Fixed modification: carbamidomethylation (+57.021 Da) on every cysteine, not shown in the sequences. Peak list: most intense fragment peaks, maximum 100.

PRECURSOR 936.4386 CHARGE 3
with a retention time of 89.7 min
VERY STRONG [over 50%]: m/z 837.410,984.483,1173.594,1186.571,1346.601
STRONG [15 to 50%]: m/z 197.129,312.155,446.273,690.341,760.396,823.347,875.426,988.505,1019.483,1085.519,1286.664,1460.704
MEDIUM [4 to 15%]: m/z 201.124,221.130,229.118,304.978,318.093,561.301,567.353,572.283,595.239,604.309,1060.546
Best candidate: YTTNDIDPVVETLCTTFFEDTAVR
Probability correct: 0.90
Modifications: only the fixed ones | Monoisotopic mass: 2806.3007 Da | Error: -2.4 ppm | Matched intensity: 65% | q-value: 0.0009 | Protein match: EGF-like domain-containing protein (DPMN_003895, A0A9D4MP67) | Protein's organism: Dreissena polymorpha | Measured neutral mass: 2806.294 Da | Residues whose order the peaks leave open: Y1-D5, I6-D7, P8-V9, V10-L13, T21-R24
Annotated peaks: {"197.129": "int PV", "201.124": "int DI-CO", "229.118": "int DI", "312.155": "int DPV", "446.273": "y(4)", "561.301": "y(5)", "595.239": "b(5)", "690.341": "y(6)", "823.347": "b(7)", "837.410": "y(7)", "984.483": "y(8)", "1019.483": "b(9)", "1085.519": "y(9)", "1186.571": "y(10)", "1346.601": "y(11)"}

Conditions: Sample from Dreissena polymorpha. The digest was prepared with trypsin. Which instrument? Q Exactive HF.